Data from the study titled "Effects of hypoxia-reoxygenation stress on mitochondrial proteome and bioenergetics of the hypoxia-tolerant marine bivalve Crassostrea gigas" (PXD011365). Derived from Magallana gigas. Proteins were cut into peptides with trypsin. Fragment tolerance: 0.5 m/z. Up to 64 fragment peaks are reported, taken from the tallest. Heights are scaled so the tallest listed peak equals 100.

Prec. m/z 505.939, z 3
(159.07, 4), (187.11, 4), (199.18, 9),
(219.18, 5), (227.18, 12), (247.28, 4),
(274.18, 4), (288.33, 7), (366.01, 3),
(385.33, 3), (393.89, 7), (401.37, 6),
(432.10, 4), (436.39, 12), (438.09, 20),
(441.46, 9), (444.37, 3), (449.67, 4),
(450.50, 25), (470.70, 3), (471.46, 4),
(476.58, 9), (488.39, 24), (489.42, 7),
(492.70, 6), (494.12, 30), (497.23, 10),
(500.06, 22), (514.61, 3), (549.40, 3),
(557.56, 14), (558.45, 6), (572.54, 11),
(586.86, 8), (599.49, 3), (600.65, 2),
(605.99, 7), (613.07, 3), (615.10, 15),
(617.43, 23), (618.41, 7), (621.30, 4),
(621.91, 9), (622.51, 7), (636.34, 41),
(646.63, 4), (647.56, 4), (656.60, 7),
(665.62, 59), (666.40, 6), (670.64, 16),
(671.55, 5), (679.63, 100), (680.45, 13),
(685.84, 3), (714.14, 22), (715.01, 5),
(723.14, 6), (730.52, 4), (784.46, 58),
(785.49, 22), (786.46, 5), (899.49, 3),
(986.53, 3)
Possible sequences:
1. SADVRQELESILR: 90%
Modified residues: none
Chemical formula: C63H110N20O23
Bond coverage: 9 of 12
Order not shown by the fragments: S1-A2, Q6-E7, L12-R13
Identified fragments:
ion	m/z
y2 +LR	288.33
y3 +I	401.37
y4 +S	488.39
y5 +E	617.43
y6 +L	730.52
y6^2	366.01
y8^2 +QE	494.12
y9^2 +R	572.54
y10^2 +V	621.91
y11^2 +D	679.63
b2 +SA	159.07
b3 +D	274.18
b7^2	393.89
b8 +L	899.49
b8^2	450.50
b11^2 +ESI	615.10
b8-18^2	441.46
precursor-18^3	500.06
y4 isotope	489.42
y5 isotope	618.41